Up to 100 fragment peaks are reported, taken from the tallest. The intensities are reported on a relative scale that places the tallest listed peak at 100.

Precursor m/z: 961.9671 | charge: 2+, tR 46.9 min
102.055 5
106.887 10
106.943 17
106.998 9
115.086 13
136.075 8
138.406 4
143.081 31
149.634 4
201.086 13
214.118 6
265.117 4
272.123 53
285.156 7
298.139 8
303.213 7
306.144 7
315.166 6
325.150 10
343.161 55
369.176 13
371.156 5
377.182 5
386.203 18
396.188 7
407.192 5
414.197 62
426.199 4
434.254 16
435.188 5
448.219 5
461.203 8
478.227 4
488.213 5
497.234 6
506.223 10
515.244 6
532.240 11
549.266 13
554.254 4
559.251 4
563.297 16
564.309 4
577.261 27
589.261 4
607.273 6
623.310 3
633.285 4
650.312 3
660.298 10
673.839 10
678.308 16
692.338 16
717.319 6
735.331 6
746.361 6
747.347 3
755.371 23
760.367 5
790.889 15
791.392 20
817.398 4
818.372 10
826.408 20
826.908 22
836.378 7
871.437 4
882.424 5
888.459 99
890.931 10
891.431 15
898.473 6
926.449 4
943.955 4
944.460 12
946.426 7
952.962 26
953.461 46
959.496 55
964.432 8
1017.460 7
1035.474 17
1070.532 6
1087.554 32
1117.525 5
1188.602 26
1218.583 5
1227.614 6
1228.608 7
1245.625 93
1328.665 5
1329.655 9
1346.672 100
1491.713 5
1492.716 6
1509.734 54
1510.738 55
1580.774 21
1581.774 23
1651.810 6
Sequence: AAEAAYTGTQAPVEEMRK
ID confidence: 99%
Elemental formula: C81H131N23O29S; Calculated monoisotopic mass: 1921.9204 Da; Explained intensity: 87%; Bonds covered: 15 of 17; Precursor neutral mass: 1921.920 Da
Assignments: 1346.672 y12+, 888.459 y7+, 1245.625 y11+, 414.197 b5+, 959.496 y8+, 1510.738 y13+ isotope, 343.161 b4+, 1509.734 y13+, 272.123 b3+, 953.461 p-NH3++, 1087.554 y9+, 143.081 b2+, 577.261 b6+, 952.962 p-H2O++, 1188.602 y10+, 1581.774 y14+ isotope, 755.371 y13++, 826.908 y15++ isotope, 1580.774 y14+, 791.392 y14++ isotope, 826.408 y15++, 386.203 a5+, 1035.474 b11+, 678.308 b7+, 434.254 y3+, 692.338 y5+, 563.297 y4+, 891.431 y16++ isotope, 790.889 y14++, 549.266 a6+, 201.086 AE internal, 115.086 a2+, 890.931 y16++, 818.372 b9-H2O+, 673.839 y12++, 325.150 b4-H2O+, 660.298 b7-H2O+, 1329.655 y12-NH3+, 964.432 b10+, 136.075 Imm-Y, 1017.460 b11-H2O+, 1228.608 y11-NH3+, 303.213 y2+, 946.426 b10-H2O+, 306.144 AAY internal, 396.188 b5-H2O+, 836.378 b9+, 1492.716 y13-NH3+, 315.166 a4+, 1070.532 y9-NH3+, 735.331 b8+, 717.319 b8-H2O+, 1651.810 y15+, 1227.614 y11-H2O+, 746.361 y13-H2O++, 1328.665 y12-H2O+, 407.192 AAYT internal, 882.424 y16-NH3++, 435.188 EAAY internal, 1491.713 y13-H2O+, 102.055 Imm-E, 559.251 b6-H2O+, 871.437 y7-NH3+, 926.449 y17++, 817.398 y15-H2O++, 265.117 YT internal, 650.312 a7+, 623.310 y11++

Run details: Digestion was done with trypsin. Spectra were acquired by HCD fragmentation; the instrument was Orbitrap Exploris 480.